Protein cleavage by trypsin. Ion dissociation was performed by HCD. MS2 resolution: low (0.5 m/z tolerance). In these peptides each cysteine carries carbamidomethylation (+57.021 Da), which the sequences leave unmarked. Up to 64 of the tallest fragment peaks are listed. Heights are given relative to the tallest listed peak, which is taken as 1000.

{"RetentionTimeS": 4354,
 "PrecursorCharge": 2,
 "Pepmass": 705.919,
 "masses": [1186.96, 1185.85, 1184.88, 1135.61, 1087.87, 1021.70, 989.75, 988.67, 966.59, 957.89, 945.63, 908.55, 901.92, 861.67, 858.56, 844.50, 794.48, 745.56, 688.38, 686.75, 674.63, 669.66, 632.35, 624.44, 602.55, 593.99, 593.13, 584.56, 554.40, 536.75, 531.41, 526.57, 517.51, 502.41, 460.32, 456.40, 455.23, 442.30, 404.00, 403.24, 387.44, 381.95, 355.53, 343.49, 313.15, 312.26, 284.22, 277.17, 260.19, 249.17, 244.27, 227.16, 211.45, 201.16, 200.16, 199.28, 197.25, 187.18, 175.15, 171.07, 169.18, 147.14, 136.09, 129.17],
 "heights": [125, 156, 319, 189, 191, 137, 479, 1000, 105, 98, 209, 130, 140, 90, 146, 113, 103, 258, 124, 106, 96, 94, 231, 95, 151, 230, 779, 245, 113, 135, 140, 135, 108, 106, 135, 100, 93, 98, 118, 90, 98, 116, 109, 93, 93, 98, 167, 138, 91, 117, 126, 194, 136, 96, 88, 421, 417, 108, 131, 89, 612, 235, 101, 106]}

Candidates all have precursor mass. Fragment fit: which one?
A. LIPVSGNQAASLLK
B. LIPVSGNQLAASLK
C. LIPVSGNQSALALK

Answer: A
Matched b and y ions: 12 for A, 10 for B and 10 for C.

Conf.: 0.99
Matched peaks: y_1-H2O 129.17, y_1 147.14, a_2 199.28, b_2 227.16, y_2 260.19, y_4 460.32, y_5 531.41, y_12 2+ 593.13, y_6 602.55, y_8 844.50, y_10 988.67, y_10 M+1 989.75, b_11-NH3 1021.70, y_11 1087.87, y_12 1184.88, y_12 M+1 1185.85